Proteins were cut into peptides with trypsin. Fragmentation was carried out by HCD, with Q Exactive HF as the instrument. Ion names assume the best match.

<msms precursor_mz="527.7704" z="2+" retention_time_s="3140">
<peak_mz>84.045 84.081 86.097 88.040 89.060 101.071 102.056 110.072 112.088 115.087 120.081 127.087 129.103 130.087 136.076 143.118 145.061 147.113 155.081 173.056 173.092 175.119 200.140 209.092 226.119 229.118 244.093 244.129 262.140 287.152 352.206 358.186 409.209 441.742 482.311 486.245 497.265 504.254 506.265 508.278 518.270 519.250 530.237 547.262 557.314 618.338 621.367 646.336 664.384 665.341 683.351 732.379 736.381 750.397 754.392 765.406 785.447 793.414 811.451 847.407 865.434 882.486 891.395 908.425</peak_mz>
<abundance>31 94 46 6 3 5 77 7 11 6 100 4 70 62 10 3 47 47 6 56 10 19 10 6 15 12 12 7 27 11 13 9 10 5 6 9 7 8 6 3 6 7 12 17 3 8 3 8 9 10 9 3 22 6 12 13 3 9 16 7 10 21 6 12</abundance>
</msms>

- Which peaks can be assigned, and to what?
  y(1) = 147.11 | y(2) = 262.14 | y(3) = 409.21 | y(4) = 508.28 | y(5) = 664.38 | y(6) = 811.45 | y(7) = 882.49 | y(7)++ = 441.74 | b(1) = 173.06 | b(2) = 244.09 | b(4) = 547.26 | b(5) = 646.34 | b(7) = 908.43 | y(1)-H2O = 129.10 | y(1)-NH3 = 130.09 | y(2)-H2O = 244.13 | b(4)-NH3 = 530.24 | b(7)-NH3 = 891.40 | a(1) = 145.06 | a(5) = 618.34 | precursor-NH3++ = 519.25 | int. RVFD = 518.27 | imm E-H2O = 84.05 | imm K-NH3 = 84.08 | imm D = 88.04 | imm E = 102.06 | imm R-NH3 = 112.09 | imm F = 120.08

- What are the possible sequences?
  - (+43.01)-EAFRVFDK (confidence 0.90)